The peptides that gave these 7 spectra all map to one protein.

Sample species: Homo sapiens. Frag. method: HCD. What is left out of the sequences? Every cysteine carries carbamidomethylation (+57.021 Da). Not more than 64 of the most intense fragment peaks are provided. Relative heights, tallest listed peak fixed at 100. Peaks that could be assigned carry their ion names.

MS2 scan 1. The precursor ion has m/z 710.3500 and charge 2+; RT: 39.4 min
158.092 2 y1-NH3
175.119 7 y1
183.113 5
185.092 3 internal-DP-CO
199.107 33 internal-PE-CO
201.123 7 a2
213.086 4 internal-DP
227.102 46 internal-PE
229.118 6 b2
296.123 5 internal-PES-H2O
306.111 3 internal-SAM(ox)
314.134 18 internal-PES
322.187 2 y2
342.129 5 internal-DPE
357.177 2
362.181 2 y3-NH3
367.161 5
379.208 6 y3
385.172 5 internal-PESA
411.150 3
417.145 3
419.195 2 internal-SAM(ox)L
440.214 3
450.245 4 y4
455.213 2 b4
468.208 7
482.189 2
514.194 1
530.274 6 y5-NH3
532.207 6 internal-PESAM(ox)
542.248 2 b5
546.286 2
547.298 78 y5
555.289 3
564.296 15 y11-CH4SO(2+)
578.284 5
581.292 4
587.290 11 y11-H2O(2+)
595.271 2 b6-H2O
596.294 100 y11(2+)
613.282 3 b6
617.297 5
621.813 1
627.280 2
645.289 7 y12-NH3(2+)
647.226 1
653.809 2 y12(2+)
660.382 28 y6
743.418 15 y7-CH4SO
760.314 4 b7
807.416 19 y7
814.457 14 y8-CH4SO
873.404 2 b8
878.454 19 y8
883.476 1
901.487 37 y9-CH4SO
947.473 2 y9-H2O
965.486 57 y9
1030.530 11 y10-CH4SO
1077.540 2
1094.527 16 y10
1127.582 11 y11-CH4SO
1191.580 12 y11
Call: LDPESAM(ox)LPAGFR, confident

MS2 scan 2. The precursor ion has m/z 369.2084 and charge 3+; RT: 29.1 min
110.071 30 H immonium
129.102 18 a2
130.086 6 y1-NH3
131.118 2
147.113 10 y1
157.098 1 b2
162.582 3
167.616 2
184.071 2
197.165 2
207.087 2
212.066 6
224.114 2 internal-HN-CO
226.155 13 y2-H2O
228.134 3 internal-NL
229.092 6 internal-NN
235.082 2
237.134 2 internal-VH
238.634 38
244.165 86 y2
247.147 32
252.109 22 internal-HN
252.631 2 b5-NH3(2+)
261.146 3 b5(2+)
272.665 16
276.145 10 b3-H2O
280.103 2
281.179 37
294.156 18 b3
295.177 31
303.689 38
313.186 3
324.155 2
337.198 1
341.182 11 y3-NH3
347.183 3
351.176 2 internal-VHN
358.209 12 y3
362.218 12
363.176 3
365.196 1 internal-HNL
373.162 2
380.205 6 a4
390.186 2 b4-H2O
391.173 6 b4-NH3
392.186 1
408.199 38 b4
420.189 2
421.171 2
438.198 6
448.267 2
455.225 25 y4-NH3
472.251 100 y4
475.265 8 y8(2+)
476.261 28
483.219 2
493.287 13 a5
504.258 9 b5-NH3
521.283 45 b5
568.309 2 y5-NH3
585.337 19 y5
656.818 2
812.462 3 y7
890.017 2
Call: GVHNLLNNPK, confident

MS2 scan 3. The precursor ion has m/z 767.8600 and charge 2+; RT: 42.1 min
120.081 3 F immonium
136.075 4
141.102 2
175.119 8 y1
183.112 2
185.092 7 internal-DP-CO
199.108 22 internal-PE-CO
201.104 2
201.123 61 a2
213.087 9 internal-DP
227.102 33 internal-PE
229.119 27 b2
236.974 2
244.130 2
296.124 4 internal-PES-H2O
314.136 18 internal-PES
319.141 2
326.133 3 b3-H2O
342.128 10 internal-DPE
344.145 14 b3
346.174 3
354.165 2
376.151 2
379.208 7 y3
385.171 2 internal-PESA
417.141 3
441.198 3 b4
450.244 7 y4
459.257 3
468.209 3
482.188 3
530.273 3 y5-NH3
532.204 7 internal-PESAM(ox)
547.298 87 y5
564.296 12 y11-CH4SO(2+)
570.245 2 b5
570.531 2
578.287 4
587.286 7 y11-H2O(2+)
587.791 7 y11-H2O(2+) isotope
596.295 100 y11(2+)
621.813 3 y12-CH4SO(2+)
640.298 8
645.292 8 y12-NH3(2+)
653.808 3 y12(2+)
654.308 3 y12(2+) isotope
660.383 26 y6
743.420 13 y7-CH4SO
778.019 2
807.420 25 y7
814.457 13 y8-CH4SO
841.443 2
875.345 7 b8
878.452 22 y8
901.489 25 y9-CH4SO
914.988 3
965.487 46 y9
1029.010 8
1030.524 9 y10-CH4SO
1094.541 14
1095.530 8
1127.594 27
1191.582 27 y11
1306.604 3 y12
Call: DLDPESAM(ox)LPAGFR, fairly confident

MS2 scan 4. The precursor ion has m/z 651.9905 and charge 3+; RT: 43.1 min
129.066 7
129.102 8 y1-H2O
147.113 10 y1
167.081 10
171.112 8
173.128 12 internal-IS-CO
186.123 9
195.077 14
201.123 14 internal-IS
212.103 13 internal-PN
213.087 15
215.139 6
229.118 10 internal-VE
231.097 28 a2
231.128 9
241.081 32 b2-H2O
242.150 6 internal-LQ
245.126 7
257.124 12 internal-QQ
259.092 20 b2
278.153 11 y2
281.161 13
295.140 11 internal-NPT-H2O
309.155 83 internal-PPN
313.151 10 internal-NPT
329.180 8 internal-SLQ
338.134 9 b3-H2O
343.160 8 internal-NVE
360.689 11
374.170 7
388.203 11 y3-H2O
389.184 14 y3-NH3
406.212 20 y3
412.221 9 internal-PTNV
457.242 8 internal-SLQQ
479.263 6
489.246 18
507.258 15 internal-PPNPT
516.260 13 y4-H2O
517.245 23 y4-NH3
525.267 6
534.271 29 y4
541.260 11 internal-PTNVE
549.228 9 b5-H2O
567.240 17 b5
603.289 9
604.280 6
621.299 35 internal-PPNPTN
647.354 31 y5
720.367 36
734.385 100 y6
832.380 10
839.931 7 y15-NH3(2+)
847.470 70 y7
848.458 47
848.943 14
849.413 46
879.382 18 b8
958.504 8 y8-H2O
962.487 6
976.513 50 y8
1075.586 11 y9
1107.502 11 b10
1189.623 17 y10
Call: EEPPNPTNVEISLQQMK, confident

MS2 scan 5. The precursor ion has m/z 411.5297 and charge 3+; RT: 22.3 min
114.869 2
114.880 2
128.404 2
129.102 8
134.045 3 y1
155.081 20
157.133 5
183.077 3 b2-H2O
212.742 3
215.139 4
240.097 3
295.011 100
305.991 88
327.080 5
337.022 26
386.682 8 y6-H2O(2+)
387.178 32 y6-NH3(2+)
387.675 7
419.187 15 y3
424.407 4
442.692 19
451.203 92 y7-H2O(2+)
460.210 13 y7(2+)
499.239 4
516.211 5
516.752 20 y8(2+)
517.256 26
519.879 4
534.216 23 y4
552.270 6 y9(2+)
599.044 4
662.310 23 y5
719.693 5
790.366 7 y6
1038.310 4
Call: EALEQKDRED, confident

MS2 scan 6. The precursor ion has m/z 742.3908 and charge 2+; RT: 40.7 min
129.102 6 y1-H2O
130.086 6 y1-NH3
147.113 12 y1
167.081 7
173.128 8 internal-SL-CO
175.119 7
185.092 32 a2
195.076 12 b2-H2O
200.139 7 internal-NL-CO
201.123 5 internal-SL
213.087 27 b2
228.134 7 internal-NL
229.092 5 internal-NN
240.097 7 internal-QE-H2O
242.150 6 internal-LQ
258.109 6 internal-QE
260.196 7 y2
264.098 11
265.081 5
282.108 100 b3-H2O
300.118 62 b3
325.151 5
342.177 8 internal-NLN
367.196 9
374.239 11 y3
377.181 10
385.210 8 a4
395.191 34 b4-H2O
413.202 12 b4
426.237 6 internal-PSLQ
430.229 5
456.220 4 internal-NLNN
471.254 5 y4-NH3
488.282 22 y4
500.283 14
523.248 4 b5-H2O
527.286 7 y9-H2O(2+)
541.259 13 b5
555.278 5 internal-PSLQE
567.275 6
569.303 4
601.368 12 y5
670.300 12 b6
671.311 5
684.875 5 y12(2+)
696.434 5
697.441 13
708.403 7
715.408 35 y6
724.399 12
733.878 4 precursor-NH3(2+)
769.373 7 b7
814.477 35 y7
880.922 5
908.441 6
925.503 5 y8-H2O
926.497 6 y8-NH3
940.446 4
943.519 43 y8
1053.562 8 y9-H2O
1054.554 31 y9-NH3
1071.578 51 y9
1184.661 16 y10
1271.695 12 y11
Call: DPSLQEVNLNNIK, confident

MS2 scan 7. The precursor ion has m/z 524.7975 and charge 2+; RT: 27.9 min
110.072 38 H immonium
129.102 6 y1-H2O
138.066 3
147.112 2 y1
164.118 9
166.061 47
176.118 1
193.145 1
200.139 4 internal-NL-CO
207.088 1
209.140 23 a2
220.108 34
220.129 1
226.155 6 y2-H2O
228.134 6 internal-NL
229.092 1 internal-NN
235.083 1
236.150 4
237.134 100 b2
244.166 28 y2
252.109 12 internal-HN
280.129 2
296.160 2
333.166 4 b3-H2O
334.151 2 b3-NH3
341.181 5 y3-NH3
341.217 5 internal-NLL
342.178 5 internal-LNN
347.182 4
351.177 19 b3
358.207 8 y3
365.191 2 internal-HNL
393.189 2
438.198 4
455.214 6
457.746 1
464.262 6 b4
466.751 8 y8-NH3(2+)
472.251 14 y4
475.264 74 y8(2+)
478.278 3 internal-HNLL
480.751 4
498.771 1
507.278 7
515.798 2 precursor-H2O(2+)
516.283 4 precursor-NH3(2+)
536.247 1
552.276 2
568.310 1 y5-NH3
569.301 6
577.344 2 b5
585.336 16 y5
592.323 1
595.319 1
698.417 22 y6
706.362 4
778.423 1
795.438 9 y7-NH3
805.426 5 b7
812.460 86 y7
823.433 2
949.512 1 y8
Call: VHNLLNNPK, confident

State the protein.
Tropomodulin-2 (TMOD2, Q9NZR1).

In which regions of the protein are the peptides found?
DLDPESAMLPAGFR (38-51), LDPESAMLPAGFR (39-51), EALEQKDRED (76-85), GVHNLLNNPK (139-148), VHNLLNNPK (140-148), EEPPNPTNVEISLQQMK (177-193), DPSLQEVNLNNIK (196-208).

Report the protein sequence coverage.
The peptides cover 64 of the 351 residues, i.e. 18%.